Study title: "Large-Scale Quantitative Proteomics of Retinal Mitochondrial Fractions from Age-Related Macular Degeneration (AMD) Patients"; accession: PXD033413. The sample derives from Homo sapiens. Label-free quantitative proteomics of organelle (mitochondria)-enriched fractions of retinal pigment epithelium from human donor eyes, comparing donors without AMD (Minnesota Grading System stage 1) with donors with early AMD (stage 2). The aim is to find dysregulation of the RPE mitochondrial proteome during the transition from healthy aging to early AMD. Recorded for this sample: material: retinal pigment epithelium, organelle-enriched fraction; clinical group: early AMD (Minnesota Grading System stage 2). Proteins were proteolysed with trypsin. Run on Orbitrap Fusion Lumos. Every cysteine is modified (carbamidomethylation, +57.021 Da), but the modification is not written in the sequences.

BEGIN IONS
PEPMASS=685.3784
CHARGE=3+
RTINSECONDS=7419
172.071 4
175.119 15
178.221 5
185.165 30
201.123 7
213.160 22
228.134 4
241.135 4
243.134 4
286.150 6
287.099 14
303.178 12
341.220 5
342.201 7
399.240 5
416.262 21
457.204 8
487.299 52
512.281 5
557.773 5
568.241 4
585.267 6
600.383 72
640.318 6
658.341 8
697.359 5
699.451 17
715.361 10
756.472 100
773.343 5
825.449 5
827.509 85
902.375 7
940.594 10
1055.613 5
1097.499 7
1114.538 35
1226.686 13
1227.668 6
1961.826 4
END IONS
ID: VIESTQGLGNDLAGVLALQR
Match probability: 0.99
Mods: none
Molecular formula: C88H152N26O30
Calculated monoisotopic mass: 2053.1168 Da
Explained intensity: 86%
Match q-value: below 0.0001
Identified fragments: 756.472 y7 | 827.509 y8 | 600.383 y5 | 487.299 y4 | 1114.538 b11 | 185.165 a2 | 213.160 b2 | 416.262 y3 | 699.451 y6 | 175.119 y1 | 287.099 internal GND | 1226.686 y12 | 303.178 y2 | 940.594 y9 | 715.361 b7 | 658.341 b6 | 342.201 b3 | 286.150 y2-NH3 | 341.220 internal LAGV | 1055.613 y10 | 172.071 internal GN | 243.134 internal IE | 228.134 internal GLG